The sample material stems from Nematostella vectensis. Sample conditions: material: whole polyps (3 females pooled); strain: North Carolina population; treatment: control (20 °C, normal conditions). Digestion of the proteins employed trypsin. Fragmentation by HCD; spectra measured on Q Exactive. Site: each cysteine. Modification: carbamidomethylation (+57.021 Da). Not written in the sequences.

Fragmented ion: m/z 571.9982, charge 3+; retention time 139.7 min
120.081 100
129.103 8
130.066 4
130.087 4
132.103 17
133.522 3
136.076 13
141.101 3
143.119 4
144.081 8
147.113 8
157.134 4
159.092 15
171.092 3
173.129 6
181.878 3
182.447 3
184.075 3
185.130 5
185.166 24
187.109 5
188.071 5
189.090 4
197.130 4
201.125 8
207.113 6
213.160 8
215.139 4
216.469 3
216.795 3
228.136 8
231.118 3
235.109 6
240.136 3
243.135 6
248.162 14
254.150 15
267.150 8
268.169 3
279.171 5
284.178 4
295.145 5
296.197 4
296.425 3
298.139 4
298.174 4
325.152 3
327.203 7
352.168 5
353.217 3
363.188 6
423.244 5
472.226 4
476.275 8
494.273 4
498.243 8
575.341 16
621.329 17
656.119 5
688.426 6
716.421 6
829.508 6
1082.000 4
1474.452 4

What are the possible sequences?
LVNLAELGSELVLDTK (0.99)

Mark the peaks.
147.113 = y1+; 248.162 = y2+; 363.188 = y3+; 476.275 = y4+; 575.341 = y5+; 688.426 = y6+; 213.160 = b2+; 327.203 = b3+; 129.103 = y1-H2O+; 130.087 = y1-NH3+; 279.171 = y5-H2O++; 185.166 = a2+

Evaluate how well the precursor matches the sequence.
m/z (calc) = 571.9926; error = +9.8 ppm.

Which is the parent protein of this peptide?
FAS1 domain-containing protein (NEMVEDRAFT_v1g238669, A7RJ38), residues 134 to 149.

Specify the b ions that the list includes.
b2 and b3.

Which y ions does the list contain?
y1, y2, y3, y4, y5 and y6.